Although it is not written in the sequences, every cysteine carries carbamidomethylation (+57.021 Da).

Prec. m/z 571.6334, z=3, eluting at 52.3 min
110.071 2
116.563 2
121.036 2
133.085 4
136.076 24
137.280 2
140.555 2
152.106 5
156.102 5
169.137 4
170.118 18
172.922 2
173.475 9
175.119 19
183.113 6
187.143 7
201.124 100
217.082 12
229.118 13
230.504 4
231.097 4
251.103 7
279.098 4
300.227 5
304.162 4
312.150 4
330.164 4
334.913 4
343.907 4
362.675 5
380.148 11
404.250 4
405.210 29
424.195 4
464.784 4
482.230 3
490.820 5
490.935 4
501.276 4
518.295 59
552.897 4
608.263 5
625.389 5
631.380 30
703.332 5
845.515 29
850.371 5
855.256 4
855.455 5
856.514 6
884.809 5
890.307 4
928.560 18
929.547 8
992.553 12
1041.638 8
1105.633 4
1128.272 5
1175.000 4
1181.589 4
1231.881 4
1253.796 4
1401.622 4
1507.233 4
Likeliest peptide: DLTDYLM[+15.9949]K[+86.0368]ILTER [0.90]
Formula: C75H125N17O26S; Bonds covered: 10 of 12; Residues the ladder does not order: D1-L2, D4-Y5
Assignments: 201.124 = a2 | 518.295 = y4 | 631.380 = y5 | 405.210 = y3 | 845.515 = y6 | 136.076 = imm Y | 175.119 = y1 | 229.118 = b2 | 992.553 = y7 | 217.082 = int TD | 380.148 = int TDY | 1041.638 = y8-CH4SO | 251.103 = int DY-CO | 703.332 = b6-H2O | 850.371 = b7-H2O | 608.263 = b5 | 231.097 = int TE | 1105.633 = y8 | 279.098 = int DY | 304.162 = y2 | 330.164 = b3

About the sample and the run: Taxon: Mus musculus. Digested with trypsin. Tandem mass spectra were obtained on Q Exactive Plus by means of HCD fragmentation.